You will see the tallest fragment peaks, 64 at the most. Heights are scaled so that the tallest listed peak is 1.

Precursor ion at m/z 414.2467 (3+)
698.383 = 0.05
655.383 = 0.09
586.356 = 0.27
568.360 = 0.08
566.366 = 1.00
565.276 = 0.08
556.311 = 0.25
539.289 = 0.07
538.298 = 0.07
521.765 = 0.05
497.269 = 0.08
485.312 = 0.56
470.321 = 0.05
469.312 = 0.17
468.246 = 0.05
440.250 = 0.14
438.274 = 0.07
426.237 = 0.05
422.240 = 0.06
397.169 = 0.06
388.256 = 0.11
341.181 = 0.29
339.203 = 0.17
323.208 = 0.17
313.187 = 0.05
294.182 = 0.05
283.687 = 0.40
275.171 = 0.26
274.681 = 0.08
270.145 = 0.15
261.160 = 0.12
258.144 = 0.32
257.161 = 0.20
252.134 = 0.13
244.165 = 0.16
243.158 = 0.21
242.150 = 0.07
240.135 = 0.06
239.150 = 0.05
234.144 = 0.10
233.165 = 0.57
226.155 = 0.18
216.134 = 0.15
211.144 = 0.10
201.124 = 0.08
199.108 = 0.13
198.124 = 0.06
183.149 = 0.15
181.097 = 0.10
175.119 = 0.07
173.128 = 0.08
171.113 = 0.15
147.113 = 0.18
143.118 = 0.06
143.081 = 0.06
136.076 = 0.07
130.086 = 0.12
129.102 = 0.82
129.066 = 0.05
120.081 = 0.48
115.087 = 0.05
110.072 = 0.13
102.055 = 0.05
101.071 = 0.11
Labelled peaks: y1 +K (147.11), y2 +Q (275.17), y3 +I (388.26), y4 +P (485.31), y4 2+ (243.16), y5 +T (586.36), b2 +SK (216.13), b3 +P (313.19), b6 +TAA (556.31), b7 +V (655.38), y1-H2O (129.10), y1-NH3 (130.09), y2-H2O (257.16), y2-NH3 (258.14), b2-H2O (198.12), b2-NH3 (199.11), b5-NH3 (468.25), b6-H2O (538.30), b6-NH3 2+ (270.15), internal AAV (242.15), internal PIQ (339.20), internal PTAA (341.18), internal TPIQ (440.25), immonium Q (101.07)
Sequences that fit: {"SKPTAAVTPIQK": "99%"}
Chemical formula: C55H97N15O17
Theoretical neutral mass: 1239.7187 Da
Precursor error: -0.3 ppm
Backbone bonds with an ion: 8 of 11
Source protein: JIL-1 anchoring and stabilizing protein, isoform A (Jasper, Q9VAA9)
Neutral mass: 1239.718 Da
Order taken from the database: S1-K2, T4-A6

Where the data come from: The sample is from Drosophila melanogaster. Cleaved with trypsin. The fragmentation method was HCD, and the measurements were made on Q Exactive.